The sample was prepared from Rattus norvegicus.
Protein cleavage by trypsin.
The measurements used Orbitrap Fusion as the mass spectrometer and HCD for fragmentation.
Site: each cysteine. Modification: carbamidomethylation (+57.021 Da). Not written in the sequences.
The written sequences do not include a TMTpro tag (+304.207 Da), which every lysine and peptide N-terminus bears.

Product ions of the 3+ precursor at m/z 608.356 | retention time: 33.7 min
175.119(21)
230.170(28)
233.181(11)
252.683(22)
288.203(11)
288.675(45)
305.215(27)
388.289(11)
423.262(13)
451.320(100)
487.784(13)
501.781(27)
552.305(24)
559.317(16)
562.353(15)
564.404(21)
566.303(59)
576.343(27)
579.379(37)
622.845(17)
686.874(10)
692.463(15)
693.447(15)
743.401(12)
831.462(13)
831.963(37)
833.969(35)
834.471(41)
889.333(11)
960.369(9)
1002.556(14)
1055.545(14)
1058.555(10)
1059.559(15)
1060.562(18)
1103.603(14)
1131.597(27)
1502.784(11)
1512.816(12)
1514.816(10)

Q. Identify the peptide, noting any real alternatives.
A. RDPSLEEIQK
Confidence: secure, 99%

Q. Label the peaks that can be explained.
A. b_2 2+ at 288.675 | whole tag at 305.215 | y_1 at 451.320 | b_6 2+ at 501.781 | b_2-NH3 at 559.317 | y_2-NH3 at 562.353 | b_7 2+ at 566.303 | b_2 at 576.343 | y_2 at 579.379 | b_8 2+ at 622.845 | b_9 2+ at 686.874 | y_3 at 692.463 | b_4-NH3 at 743.401 | b_6 at 1002.556 | a_7 at 1103.603 | b_7 at 1131.597